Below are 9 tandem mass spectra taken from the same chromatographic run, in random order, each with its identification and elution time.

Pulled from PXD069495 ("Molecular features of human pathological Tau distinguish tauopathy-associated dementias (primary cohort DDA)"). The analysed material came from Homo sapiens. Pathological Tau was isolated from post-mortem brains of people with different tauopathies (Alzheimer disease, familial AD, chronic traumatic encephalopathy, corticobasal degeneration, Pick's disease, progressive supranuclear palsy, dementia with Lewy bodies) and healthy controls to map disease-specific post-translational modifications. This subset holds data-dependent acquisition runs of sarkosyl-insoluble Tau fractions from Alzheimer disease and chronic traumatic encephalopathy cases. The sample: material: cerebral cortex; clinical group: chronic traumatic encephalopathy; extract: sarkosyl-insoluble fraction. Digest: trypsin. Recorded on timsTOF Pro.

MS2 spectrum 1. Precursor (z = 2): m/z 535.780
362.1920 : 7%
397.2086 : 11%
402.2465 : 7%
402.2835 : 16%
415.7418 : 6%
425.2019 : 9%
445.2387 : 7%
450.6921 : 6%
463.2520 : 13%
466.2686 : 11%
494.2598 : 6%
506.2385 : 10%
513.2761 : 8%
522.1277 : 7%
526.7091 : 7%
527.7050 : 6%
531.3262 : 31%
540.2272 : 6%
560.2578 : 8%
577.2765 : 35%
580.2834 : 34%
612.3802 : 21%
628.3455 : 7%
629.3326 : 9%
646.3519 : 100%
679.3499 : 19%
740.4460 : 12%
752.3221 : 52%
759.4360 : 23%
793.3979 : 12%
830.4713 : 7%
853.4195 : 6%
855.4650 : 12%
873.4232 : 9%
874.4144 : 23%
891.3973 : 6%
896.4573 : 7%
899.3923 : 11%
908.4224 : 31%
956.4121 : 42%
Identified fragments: 397.21 is a4; 402.28 is y3; 415.74 is y7++; 425.20 is b4; 531.33 is y4; 540.23 is b5; 628.35 is y5-H2O; 629.33 is y5-NH3; 646.35 is y5; 759.44 is y6; 830.47 is y7
Putative peptide: (pyro)-QEAIDEVKR
Conf.: 0.99
Retention time: 27.0 min

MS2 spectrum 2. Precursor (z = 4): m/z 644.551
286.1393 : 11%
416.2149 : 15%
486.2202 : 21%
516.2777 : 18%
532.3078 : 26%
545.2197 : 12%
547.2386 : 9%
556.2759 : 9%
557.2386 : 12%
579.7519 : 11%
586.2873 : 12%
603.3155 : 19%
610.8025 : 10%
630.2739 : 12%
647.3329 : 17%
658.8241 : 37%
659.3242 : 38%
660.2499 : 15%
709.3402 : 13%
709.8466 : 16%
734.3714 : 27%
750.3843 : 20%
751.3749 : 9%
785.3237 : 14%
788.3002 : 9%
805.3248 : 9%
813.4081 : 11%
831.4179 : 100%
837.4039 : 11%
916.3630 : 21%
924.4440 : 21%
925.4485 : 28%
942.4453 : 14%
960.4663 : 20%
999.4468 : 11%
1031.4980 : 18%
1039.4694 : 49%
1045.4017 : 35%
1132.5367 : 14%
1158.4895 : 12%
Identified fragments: 286.14 is int TPS; 416.21 is y7++; 486.22 is int PSTAE; 532.31 is y4; 545.22 is b4; 556.28 is int PSDQK; 579.75 is b9++; 630.27 is b10++; 647.33 is y5; 658.82 is y12++; 659.32 is y12++ isotope; 660.25 is b5; 709.34 is y13++; 709.85 is y13++ isotope; 734.37 is y6; 788.30 is b6; 813.41 is y7-H2O; 831.42 is y7; 916.36 is b7; 942.45 is y8-H2O; 960.47 is y8; 1031.50 is y9; 1045.40 is b8; 1132.54 is y10; 1158.49 is b9
Putative peptide: MEFHDQQELTPSTAEPSDQKEK
Conf.: 0.99
Retention time: 34.8 min

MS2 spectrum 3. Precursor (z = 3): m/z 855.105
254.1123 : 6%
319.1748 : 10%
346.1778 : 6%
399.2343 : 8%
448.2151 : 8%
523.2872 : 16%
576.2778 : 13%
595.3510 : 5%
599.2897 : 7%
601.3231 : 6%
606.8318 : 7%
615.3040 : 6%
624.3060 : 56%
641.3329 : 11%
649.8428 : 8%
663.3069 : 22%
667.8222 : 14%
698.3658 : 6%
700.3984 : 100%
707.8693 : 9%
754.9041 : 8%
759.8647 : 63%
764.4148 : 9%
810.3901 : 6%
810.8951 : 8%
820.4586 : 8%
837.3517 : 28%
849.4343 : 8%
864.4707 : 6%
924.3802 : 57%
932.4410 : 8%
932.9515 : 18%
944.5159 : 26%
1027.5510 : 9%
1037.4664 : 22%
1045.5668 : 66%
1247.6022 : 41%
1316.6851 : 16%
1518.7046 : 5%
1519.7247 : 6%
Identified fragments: 319.17 is y3; 346.18 is int PFT; 399.23 is b9++; 448.22 is y4; 523.29 is b11++; 576.28 is y5; 601.32 is b7; 615.30 is y11-H2O++; 624.31 is y11++; 649.84 is b14-H2O++; 663.31 is y6; 667.82 is y12++; 698.37 is b15-H2O++; 700.40 is b8; 754.90 is b16-H2O++; 759.86 is y14++; 810.39 is y15++; 810.90 is y15++ isotope; 820.46 is b17++; 837.35 is y7; 849.43 is parent-NH3+++; 924.38 is y8; 932.44 is y17++; 944.52 is b10; 1027.55 is b11-H2O; 1037.47 is y9; 1045.57 is b11; 1247.60 is y11; 1316.69 is b14; 1518.70 is y14
Putative peptide: KGVSASAVPFTPSSPLLSC(pam)SQEGSR
Conf.: 0.99
Retention time: 63.2 min

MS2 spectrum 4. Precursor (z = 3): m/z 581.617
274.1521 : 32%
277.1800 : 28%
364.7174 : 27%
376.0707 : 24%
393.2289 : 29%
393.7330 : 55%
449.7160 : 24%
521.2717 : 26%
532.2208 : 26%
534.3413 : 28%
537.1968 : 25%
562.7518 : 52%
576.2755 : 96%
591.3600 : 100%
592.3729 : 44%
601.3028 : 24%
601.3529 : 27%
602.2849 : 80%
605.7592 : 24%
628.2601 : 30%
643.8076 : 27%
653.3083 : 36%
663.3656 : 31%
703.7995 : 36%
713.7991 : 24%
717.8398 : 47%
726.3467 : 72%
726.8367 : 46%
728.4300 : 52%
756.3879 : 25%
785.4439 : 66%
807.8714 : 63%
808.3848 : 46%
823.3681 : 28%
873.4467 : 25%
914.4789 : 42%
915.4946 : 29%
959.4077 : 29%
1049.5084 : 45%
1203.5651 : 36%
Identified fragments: 274.15 is b2-H2O; 364.72 is y6++; 393.23 is y7++; 534.34 is y4; 591.36 is y5; 602.28 is y10++; 643.81 is y11-H2O++; 717.84 is y12-NH3++; 726.35 is y12++; 728.43 is y6; 785.44 is y7; 807.87 is y13++; 914.48 is y8; 1203.57 is y10
Putative peptide: KYFTC(pam)DEGHGIFVR
Conf.: 0.99
Retention time: 41.6 min

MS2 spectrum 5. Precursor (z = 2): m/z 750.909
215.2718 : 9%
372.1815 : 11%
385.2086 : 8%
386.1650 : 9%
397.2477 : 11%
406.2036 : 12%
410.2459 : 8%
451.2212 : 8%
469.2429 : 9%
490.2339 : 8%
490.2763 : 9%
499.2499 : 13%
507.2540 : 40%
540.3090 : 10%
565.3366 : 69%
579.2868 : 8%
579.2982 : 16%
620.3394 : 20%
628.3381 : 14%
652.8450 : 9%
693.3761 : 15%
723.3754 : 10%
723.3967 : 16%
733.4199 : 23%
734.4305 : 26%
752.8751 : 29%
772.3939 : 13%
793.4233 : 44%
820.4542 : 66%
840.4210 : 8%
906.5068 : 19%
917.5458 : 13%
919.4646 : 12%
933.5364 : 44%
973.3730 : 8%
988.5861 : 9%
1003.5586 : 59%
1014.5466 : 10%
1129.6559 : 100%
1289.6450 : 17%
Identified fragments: 372.18 is b3; 397.25 is int PVLS; 406.20 is y4; 451.22 is b4-H2O; 490.23 is y5-NH3; 507.25 is y5; 565.34 is y11++; 620.34 is y6; 733.42 is y7; 820.45 is y8; 933.54 is y9; 1129.66 is y11
Putative peptide: EIEPVLSLLTSGSR
Conf.: 0.90
Retention time: 85.3 min

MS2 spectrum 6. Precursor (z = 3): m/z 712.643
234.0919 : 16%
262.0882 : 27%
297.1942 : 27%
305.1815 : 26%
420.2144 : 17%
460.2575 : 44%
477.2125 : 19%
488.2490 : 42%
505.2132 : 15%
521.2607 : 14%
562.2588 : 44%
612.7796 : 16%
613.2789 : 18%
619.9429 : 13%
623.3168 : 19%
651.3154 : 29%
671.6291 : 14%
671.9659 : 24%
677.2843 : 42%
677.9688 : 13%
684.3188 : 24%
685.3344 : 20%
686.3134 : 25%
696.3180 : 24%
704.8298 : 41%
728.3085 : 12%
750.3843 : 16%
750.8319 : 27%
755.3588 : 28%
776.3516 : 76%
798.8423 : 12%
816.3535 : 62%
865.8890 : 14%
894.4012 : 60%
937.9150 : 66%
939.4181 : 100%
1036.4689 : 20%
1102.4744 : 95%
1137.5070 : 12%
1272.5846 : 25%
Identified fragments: 234.09 is a2; 262.09 is b2; 305.18 is y3; 420.21 is y4; 477.21 is a5; 505.21 is b5; 521.26 is y5; 612.78 is y12++; 613.28 is y12++ isotope; 684.32 is y6; 686.31 is y13++; 750.83 is y14++; 755.36 is y7; 816.35 is y15++; 865.89 is y16++; 894.40 is y17++; 937.92 is y18++; 1036.47 is y10; 1137.51 is y11
Putative peptide: SC(pam)SGVMEFSTSGHAYTDTGK
Conf.: 0.99
Retention time: 41.4 min

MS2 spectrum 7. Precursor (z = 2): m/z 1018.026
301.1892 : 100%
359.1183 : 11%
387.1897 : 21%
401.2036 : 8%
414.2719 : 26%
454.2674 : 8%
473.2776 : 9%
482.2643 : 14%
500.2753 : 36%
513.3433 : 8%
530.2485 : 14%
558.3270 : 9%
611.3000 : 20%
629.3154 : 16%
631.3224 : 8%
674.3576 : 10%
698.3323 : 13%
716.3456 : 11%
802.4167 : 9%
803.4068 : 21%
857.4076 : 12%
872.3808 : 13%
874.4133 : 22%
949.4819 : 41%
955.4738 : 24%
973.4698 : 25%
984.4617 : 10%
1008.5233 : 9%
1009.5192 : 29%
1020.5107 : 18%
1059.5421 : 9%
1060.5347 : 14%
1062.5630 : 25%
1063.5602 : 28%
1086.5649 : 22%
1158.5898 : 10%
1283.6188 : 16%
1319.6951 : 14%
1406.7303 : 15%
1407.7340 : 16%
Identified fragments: 301.19 is y3; 387.19 is b4; 401.20 is int GETI; 414.27 is y4; 482.26 is b5-H2O; 500.28 is b5; 513.34 is y5; 611.30 is b6-H2O; 629.32 is b6; 698.33 is b7-H2O; 716.35 is b7; 802.42 is y7; 874.41 is b9; 949.48 is y8; 955.47 is b10-H2O; 973.47 is b10; 1009.52 is parent-NH3++; 1062.56 is y9; 1063.56 is y9 isotope; 1086.56 is b11; 1319.70 is y12; 1406.73 is y13; 1407.73 is y13 isotope
Putative peptide: VGETIESGTVIFC(pam)DVLPGK
Conf.: 0.99
Retention time: 84.3 min

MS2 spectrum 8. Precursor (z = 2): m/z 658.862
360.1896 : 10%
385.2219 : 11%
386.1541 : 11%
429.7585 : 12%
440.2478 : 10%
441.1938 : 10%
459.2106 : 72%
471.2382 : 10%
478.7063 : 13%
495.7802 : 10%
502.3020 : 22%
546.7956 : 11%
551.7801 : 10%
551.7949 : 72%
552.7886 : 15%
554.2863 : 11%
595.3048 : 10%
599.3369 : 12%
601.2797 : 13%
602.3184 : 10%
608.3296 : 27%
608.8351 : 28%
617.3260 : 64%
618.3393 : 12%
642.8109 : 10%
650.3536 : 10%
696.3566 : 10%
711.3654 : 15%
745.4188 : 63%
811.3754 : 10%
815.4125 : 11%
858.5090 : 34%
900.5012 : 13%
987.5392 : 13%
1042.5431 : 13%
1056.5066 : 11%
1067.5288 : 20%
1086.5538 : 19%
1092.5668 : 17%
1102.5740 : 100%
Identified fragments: 429.76 is y7++; 441.19 is b4-H2O; 459.21 is b4; 502.30 is y4; 551.79 is y9++; 554.29 is b5-H2O; 599.34 is y10-H2O++; 608.33 is y10++; 608.84 is y10++ isotope; 617.33 is y5; 650.35 is parent-NH3++; 745.42 is y6; 815.41 is b7; 858.51 is y7; 987.54 is y8; 1042.54 is b9; 1102.57 is y9
Putative peptide: TIDELKDLNQK
Conf.: 0.99
Retention time: 33.1 min

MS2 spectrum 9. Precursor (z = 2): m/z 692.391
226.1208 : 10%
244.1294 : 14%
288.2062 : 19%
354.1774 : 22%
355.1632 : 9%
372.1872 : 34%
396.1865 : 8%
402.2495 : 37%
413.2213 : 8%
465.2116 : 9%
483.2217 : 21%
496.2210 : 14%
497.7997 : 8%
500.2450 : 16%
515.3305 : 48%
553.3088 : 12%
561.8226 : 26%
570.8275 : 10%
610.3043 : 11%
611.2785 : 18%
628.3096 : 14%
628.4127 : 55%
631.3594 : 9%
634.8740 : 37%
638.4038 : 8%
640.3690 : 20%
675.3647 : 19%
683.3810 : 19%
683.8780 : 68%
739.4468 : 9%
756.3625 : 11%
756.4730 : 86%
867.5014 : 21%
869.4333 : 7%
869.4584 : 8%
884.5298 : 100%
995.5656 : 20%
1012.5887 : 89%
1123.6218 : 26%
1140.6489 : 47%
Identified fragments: 226.12 is b2-H2O; 244.13 is b2; 288.21 is y2; 354.18 is b3-H2O; 355.16 is b3-NH3; 372.19 is b3; 402.25 is y3; 483.22 is b4-NH3; 500.25 is b4; 515.33 is y4; 570.83 is y9++; 611.28 is b5-NH3; 628.31 is b5; 628.41 is y5; 634.87 is y10++; 683.38 is parent-H2O++; 683.88 is parent-NH3++; 739.45 is y6-NH3; 756.36 is b6; 756.47 is y6; 867.50 is y7-NH3; 884.53 is y7; 995.57 is y8-NH3; 1012.59 is y8; 1123.62 is y9-NH3; 1140.65 is y9
Putative peptide: DKQQQQLLNLR
Conf.: 0.99
Retention time: 35.4 min